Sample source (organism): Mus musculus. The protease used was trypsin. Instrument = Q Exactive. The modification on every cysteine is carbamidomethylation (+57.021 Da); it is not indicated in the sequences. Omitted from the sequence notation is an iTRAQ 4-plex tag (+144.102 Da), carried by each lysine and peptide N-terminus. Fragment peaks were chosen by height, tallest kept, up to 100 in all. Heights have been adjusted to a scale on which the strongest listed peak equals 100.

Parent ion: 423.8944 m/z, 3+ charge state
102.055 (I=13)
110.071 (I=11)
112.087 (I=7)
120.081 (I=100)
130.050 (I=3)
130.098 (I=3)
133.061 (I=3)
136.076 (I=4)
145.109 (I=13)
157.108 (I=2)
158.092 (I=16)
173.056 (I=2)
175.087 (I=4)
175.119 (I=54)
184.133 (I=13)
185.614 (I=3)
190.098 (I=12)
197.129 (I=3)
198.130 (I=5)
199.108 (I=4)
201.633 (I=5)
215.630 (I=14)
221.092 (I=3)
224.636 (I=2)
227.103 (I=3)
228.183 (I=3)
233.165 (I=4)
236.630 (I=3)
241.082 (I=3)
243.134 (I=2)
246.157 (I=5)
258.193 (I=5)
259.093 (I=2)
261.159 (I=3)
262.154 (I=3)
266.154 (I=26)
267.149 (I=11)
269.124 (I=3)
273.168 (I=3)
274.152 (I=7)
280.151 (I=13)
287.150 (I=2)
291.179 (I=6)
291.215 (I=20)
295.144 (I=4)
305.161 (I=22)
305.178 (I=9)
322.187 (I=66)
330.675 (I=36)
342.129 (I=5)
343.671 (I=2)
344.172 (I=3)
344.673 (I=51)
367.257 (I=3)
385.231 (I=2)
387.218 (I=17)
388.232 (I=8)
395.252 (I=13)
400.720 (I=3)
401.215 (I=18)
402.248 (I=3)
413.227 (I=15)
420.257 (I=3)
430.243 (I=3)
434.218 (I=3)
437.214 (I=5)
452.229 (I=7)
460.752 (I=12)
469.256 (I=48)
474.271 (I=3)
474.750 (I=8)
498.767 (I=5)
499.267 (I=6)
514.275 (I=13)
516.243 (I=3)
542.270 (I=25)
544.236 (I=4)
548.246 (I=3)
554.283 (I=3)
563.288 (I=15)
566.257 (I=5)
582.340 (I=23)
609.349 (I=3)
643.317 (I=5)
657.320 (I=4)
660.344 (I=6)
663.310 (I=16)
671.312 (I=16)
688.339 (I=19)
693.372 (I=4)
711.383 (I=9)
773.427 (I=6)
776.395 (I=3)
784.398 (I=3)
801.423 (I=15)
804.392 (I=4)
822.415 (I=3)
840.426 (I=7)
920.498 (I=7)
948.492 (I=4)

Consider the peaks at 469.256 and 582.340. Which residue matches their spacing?
The interval measures 113.084 and matches leucine or isoleucine (L/I), residue mass 113.084.

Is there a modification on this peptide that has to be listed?
No, none to report.

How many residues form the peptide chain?
8 residues in total.

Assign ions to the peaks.
175.119  y1
322.187  y2
469.256  y3
582.340  y4
711.383  y5
840.426  y6
498.767  y7 2+
274.152  b1
215.630  b2 2+
280.151  b3 2+
688.339  b4
344.673  b4 2+
801.423  b5
401.215  b5 2+
948.492  b6
474.750  b6 2+
157.108  y1-H2O
158.092  y1-NH3
305.161  y2-NH3
452.229  y3-NH3
693.372  y5-H2O
822.415  y6-H2O
413.227  b2-NH3
542.270  b3-NH3
671.312  b4-NH3
784.398  b5-NH3
246.157  a1
660.344  a4
773.427  a5
920.498  a6
233.165  internal-LF-CO
241.082  internal-EE-H2O
243.134  internal-EL
259.093  internal-EE
261.159  internal-LF
267.149  internal-FF-CO
295.144  internal-FF
102.055  immonium E
112.087  immonium R-NH3
120.081  immonium F
145.109  cleaved tag
499.267  y7 2+ isotope

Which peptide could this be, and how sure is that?
EREELFFR
Confidence: 99%